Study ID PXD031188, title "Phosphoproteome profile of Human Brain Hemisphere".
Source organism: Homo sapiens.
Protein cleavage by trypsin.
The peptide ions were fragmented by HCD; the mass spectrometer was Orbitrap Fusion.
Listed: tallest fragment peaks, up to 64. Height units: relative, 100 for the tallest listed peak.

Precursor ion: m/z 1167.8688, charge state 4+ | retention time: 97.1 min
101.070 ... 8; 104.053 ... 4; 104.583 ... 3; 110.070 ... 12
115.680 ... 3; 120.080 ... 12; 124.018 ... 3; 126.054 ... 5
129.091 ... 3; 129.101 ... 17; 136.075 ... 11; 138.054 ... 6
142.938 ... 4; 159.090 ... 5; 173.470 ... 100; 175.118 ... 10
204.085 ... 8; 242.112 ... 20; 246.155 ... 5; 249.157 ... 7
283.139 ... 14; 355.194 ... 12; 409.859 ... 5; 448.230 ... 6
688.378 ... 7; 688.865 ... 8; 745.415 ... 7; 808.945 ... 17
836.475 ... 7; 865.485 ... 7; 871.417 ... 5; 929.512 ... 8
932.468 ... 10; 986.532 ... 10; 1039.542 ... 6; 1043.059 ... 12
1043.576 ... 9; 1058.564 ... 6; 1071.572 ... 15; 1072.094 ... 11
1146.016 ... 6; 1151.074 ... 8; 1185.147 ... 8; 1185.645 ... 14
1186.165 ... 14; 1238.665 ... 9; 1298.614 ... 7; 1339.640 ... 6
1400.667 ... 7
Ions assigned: y1 175.118; y3 448.230; y6 836.475; y10 1298.614; b2 242.112; b3 355.194; b11²⁺ 688.378; b13²⁺ 808.945; b14²⁺ 865.485; b15²⁺ 929.512; b16²⁺ 986.532; b20²⁺ 1185.147; internal-NPA 283.139; immonium Q 101.070; immonium M 104.053; immonium H 110.070; immonium F 120.080; b20²⁺+i 1185.645
Candidates:
1. [Acetyl]-AQILPIRFQEHLQLQNLGINPANIGFSTLTMESDKFIC[Carbamidomethyl]IR, 90%
Modifications: acetylation on the N-terminus and carbamidomethylation on C38; Precursor mass error: +2.2 ppm; Bond coverage: 12 of 39; Neutral mass: 4667.446 Da